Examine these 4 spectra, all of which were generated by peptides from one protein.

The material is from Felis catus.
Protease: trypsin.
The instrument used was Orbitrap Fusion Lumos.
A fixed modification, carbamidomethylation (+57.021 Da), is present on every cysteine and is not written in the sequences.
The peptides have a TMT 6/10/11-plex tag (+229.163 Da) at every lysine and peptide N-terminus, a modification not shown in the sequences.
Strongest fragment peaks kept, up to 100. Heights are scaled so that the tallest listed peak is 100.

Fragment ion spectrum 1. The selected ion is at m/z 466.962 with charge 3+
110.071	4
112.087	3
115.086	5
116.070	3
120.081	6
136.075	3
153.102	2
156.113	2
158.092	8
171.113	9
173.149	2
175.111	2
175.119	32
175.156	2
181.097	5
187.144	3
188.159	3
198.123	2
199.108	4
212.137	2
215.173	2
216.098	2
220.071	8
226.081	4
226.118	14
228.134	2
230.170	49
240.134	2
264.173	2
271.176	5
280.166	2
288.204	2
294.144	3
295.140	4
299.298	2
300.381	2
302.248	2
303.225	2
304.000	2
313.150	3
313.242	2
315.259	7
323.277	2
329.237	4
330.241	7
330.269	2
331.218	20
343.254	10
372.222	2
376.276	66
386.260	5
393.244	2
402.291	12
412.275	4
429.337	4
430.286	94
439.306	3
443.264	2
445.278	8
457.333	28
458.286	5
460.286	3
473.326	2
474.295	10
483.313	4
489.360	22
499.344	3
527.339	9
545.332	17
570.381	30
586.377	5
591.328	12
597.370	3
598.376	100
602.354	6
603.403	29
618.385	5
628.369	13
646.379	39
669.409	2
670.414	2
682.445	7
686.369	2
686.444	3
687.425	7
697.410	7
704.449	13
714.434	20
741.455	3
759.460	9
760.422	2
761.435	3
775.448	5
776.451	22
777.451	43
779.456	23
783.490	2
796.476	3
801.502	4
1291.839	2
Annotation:
ion	m/z
y1	376.28
y2	489.36
y3	603.40
y4	704.45
y5	801.50
b1	331.22
b2	430.29
b3	527.34
b4	598.38
b6	796.48
y3-NH3	586.38
y4-H2O	686.44
y4-NH3	687.43
y5-H2O	783.49
b2-H2O	412.28
a1	303.23
a2	402.29
a3	499.34
a4	570.38
internal PTN-H2O	295.14
internal PTN	313.15
cleaved tag	230.17
Ranked matches:
1) TVPAPTNLK [secure]

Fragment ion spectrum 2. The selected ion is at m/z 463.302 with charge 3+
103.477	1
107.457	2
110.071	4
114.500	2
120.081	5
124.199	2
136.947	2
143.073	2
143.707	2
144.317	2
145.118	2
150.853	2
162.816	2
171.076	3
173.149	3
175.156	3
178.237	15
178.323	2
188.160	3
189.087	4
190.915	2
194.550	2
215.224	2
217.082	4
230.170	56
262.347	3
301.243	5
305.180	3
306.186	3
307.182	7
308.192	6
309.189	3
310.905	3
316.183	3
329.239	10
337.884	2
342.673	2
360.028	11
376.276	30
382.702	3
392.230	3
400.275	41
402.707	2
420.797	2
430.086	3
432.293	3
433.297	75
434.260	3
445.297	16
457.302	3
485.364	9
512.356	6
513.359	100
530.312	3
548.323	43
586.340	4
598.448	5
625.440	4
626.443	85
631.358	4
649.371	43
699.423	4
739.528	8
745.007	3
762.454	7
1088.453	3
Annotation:
ion	m/z
y1	376.28
y2	433.30
y3	548.32
y4	649.37
y5	762.45
b1	329.24
b2	400.28
b3	513.36
b4	626.44
b5	739.53
y3-H2O	530.31
y4-H2O	631.36
y4-H2O²⁺	316.18
a1	301.24
a3	485.36
a4	598.45
precursor-H2O³⁺	457.30
internal TD-CO	189.09
internal TD	217.08
cleaved tag	230.17
Ranked matches:
1) VAIIITDGK [secure]

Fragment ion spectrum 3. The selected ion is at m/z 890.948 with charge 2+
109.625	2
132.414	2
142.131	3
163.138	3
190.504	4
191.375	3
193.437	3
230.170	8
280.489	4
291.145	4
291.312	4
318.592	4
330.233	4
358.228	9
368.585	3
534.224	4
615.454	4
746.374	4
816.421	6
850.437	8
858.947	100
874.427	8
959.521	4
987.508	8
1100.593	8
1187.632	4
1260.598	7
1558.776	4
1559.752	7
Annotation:
ion	m/z
b1	358.23
b4	746.37
b5	874.43
b6	987.51
b7	1100.59
b8	1187.63
y11-CH4SO	1260.60
a1	330.23
a6	959.52
precursor-CH4SO²⁺	858.95
cleaved tag	230.17
Ranked matches:
1) QVCEQLISGQM[+15.9949]SR [secure]

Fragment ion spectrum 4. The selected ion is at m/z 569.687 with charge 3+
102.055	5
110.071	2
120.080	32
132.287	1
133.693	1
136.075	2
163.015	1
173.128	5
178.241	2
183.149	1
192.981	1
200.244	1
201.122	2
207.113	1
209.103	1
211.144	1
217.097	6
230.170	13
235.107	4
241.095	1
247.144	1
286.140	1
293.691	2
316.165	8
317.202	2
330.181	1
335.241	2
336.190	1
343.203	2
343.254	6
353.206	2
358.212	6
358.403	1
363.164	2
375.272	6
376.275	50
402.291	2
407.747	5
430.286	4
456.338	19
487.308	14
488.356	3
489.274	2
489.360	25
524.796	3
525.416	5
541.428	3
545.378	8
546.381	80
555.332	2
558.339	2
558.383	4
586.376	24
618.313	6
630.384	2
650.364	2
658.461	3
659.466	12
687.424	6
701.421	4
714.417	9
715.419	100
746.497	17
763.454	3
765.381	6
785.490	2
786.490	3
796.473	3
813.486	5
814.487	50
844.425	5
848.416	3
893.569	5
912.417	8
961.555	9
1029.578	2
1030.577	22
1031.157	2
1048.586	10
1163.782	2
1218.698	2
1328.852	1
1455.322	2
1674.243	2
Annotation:
ion	m/z
y1	376.28
y2	489.36
y3	546.38
y4	659.47
y5	746.50
y6	893.57
b1	317.20
b2	430.29
b3	487.31
b4	586.38
b5	715.42
b6	814.49
b7	961.56
b8	1048.59
b10	1218.70
y10-H2O²⁺	630.38
b6-H2O	796.47
b8-H2O	1030.58
a2	402.29
a4	558.38
a5	687.42
a6	786.49
internal SL-CO	173.13
internal SL	201.12
internal FS-CO	207.11
internal FS-H2O	217.10
internal FS	235.11
internal VF	247.14
internal GVE	286.14
imm E	102.06
imm F	120.08
cleaved tag	230.17
Ranked matches:
1) SIGVEVFSLGIK [secure]

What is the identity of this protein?
Collagen type XII alpha 1 chain (COL12A1, A0ABI7XGY5).